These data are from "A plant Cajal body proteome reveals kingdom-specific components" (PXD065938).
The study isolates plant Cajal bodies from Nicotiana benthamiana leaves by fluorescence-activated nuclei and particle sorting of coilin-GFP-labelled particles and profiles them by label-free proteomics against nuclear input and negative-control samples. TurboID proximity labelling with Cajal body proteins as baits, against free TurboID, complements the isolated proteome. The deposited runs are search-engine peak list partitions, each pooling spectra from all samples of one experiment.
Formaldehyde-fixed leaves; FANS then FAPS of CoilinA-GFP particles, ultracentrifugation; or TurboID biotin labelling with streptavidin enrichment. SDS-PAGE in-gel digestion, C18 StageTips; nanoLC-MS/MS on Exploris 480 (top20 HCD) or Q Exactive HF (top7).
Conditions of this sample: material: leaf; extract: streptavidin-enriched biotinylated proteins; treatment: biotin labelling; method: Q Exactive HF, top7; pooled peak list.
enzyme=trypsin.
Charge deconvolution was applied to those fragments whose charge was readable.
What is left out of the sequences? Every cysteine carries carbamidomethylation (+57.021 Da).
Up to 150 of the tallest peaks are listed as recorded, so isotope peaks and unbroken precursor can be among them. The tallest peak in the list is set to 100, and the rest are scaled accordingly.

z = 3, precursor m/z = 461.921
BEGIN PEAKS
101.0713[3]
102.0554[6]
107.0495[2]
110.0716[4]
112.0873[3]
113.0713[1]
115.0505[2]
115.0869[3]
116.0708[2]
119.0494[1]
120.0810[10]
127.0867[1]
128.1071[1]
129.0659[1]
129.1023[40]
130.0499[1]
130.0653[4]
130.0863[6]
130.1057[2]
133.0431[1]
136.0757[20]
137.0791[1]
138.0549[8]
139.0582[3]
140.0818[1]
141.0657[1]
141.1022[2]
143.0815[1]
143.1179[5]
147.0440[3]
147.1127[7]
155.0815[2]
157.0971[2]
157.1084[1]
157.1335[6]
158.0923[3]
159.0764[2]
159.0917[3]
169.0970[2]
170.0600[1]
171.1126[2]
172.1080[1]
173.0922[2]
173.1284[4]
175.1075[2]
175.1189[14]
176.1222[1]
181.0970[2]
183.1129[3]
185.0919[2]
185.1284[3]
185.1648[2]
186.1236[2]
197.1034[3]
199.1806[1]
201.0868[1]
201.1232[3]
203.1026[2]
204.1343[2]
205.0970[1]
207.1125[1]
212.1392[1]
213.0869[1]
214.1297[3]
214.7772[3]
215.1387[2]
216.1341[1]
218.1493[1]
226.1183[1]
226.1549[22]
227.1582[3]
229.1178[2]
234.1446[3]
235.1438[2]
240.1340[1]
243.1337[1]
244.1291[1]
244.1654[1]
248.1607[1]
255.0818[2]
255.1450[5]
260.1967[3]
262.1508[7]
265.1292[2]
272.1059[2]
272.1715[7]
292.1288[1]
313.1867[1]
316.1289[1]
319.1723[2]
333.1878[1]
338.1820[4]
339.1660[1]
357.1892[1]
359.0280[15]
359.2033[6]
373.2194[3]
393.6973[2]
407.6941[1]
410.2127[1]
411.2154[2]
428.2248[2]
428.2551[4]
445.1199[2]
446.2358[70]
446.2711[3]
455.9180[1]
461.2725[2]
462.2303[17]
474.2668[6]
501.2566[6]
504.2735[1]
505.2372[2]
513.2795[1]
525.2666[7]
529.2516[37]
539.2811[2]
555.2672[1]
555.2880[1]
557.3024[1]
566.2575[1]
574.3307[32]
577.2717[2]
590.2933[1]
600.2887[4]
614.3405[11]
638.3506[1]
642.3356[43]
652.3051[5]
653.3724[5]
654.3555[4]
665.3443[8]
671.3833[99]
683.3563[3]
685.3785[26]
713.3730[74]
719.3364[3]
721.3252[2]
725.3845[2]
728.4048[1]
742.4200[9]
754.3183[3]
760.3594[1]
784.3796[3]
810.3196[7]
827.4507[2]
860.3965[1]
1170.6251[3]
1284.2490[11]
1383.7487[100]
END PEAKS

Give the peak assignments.
ion	m/z
imm. E	102.0554
imm. R-NH3	112.0873
int AP-CO	141.1022
int SP-CO	157.0971
y1-H2O	157.1084
int LA-CO	157.1335
y1-NH3	158.0923
imm. W	159.0917
int AP	169.0970
y1	175.1189
y1 iso1	176.1222
int SP	185.0919
int LA	185.1284
b2-NH3	197.1034
b2	214.1297
int EL-CO	215.1387
int KS	216.1341
int PK	226.1549
int PK iso1	227.1582
int EL	243.1337
y2-NH3	255.1450
b4(2+)	265.1292
y2	272.1715
int PKS	313.1867
int WE	316.1289
b6(2+)	357.1892
y3	359.2033
y4-H2O	428.2248
y8(2+)	428.2551
y4	446.2358
precursor-H2O(3+)	455.9180
a4	501.2566
b9-H2O(2+)	504.2735
b9(2+)	513.2795
b4	529.2516
y5-NH3	557.3024
y5	574.3307
a5	614.3405
b5	642.3356
y6-H2O	653.3724
y6-NH3	654.3555
y6	671.3833
a6	685.3785
b6	713.3730
y7	742.4200
y10	1170.6251
precursor	1383.7487

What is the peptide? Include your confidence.
* GRWELAPKSSPR [99%]